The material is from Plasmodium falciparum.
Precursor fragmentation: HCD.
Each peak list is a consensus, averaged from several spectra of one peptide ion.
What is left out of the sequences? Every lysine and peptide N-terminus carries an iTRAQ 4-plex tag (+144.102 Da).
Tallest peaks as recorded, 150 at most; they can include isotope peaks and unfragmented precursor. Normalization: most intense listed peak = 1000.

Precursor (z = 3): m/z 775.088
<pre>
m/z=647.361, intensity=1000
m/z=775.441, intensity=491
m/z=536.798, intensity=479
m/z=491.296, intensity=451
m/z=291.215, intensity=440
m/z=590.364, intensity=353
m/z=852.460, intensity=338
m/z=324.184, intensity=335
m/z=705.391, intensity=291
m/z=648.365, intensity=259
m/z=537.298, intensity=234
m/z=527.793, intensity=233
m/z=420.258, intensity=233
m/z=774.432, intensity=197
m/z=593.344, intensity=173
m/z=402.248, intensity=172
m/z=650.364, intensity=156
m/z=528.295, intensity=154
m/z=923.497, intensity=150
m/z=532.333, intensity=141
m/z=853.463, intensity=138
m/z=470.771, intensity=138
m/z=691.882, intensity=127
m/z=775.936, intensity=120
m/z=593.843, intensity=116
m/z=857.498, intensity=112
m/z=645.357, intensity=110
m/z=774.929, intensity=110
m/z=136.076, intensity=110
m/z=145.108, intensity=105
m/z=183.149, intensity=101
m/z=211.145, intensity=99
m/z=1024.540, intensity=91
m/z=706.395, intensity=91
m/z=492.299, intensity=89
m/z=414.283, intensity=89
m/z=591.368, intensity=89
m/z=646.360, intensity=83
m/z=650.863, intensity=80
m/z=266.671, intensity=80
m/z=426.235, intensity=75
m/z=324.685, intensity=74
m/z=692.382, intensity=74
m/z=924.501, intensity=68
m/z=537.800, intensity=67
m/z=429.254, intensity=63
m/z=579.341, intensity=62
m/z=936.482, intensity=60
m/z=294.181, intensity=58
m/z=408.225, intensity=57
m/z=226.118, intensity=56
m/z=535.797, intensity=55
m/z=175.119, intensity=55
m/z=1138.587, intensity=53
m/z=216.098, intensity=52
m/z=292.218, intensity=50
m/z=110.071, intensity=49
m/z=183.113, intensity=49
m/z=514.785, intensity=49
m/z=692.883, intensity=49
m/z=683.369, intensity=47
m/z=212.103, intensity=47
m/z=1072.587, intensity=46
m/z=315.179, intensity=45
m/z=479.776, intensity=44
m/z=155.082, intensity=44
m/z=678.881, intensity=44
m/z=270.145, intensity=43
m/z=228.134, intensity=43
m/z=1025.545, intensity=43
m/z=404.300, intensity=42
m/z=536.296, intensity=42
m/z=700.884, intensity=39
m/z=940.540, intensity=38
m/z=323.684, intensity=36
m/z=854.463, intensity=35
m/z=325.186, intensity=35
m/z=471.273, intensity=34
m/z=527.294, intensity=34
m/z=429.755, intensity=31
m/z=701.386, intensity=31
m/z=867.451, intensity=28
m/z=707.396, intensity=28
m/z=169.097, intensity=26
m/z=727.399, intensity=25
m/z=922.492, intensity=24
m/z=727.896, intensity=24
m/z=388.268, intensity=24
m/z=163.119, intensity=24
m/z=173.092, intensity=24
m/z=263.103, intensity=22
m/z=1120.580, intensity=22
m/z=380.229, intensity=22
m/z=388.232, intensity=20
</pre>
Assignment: KDDPLTNLNTAFDVAEK
Conf.: very strong
Not ruled out: n/a
Share of listed intensity explained: 78%
Backbone bonds with an ion: 14 of 16
Order not shown by the fragments: K1-D2, P4-L5
Peak annotations:
291.22,y1
420.26,y2
491.30,y3
590.36,y4
705.39,y5
852.46,y6
923.50,y7
1024.54,y8
1138.59,y9
532.33,b2
266.67,b2++
647.36,b3
324.18,b3++
857.50,b5
429.25,b5++
479.78,b6++
1072.59,b7
536.80,b7++
593.34,b8++
650.36,b9++
700.88,b10++
867.45,b13++
402.25,y2-H2O
1120.58,y9-H2O
315.18,b3-H2O++
940.54,b6-H2O
470.77,b6-H2O++
527.79,b7-H2O++
691.88,b10-H2O++
155.08,int. TA-H2O
173.09,int. TA
183.15,int. PL-CO
211.15,int. PL
216.10,int. TN
228.13,int. NL
263.10,int. FD
426.24,int. PLTN
145.11,whole tag
292.22,y1 iso1
324.69,b3++ iso1
325.19,b3++ iso2
429.76,b5++ iso1
471.27,b6-H2O++ iso1
492.30,y3 iso1
528.30,b7-H2O++ iso1
537.30,b7++ iso1
537.80,b7++ iso2
591.37,y4 iso1
593.84,b8++ iso1
648.37,b3 iso1
650.86,b9++ iso1
692.38,b10-H2O++ iso1
692.88,b10-H2O++ iso2
701.39,b10++ iso1
706.40,y5 iso1
707.40,y5 iso2
853.46,y6 iso1
854.46,y6 iso2
924.50,y7 iso1
1025.55,y8 iso1